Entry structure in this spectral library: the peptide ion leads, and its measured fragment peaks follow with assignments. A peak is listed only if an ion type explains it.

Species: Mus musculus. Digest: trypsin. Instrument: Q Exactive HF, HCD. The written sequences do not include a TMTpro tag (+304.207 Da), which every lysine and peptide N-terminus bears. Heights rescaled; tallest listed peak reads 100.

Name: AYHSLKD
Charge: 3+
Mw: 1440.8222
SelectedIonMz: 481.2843
mass: [110.072,136.076,305.215,338.691,348.257,373.203,376.252,382.208,388.162,511.322,539.317,566.349,633.428,648.382,676.380,679.435,763.409,766.467]
i: [100,6,22,7,5,8,25,7,1,9,46,12,1,2,2,3,2,5]
assignment: ["immonium H","immonium Y","intact tag","b3(2+)","a1","b4-18(2+)","b1","b4(2+)","internal YHS","a2","b2","y2","internal SLK","a3","b3","y3","b4","y4"]
Confidence in the match: probable

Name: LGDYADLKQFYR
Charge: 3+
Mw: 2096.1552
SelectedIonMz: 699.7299
mass: [101.072,112.088,120.081,136.076,158.093,175.120,305.215,321.157,338.183,390.305,418.300,468.226,475.322,485.253,579.854,590.350,613.310,742.937,753.412,754.419,806.967,824.453,840.442,939.479,1045.618,1158.698,1273.725,1344.761,1507.830,1679.874]
i: [8,6,41,84,23,100,65,9,10,19,57,6,15,29,80,90,17,30,33,60,16,16,33,93,9,32,19,17,26,37]
assignment: ["immonium Q","immonium R-17","immonium F","immonium Y","y1-17","y1","intact tag","y2-17","y2","a1","b1","y3-17","b2","y3","y6(2+)","b3","y4","b8(2+)","b4","y9(2+)","b9(2+)","b5","y11(2+)","b6","y5","y6","y7","y8","y9","y11"]
Confidence in the match: confident

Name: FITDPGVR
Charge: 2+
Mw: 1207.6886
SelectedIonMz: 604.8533
mass: [155.082,158.093,175.119,254.150,257.161,305.215,314.183,410.252,411.236,424.289,428.262,452.284,565.368,666.417,781.444]
i: [5,2,13,4,1,2,3,2,15,3,100,8,3,2,14]
assignment: ["internal PG","y1-17","y1","internal PGV","y2-17","intact tag","y3-17","y4-18","y4-17","a1","y4","b1","b2","b3","b4"]
Confidence in the match: confident

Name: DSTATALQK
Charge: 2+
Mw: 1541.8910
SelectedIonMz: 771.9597
mass: [101.072,305.215,420.242,451.321,507.275,561.369,562.355,579.381,580.330,590.313,608.324,651.366,661.353,679.361,692.466,752.415,762.399,762.953,763.445,763.503,780.410,823.450,833.436,851.447,864.552,935.590,936.537,946.521,964.531,1036.640,1064.595,1092.590,1123.669]
i: [7,55,69,100,21,9,20,53,12,7,34,11,8,55,55,9,22,9,6,40,63,15,41,97,27,22,10,8,72,10,6,43,28]
assignment: ["immonium Q","intact tag","b1","y1","b2","y2-18","y2-17","y2","a3","b3-18","b3","a4","b4-18","b4","y3","a5","b5-18","precursor-18(2+)","precursor-17(2+)","y4","b5","a6","b6-18","b6","y5","y6","a7","b7-18","b7","y7","a8","b8","y8"]
Confidence in the match: confident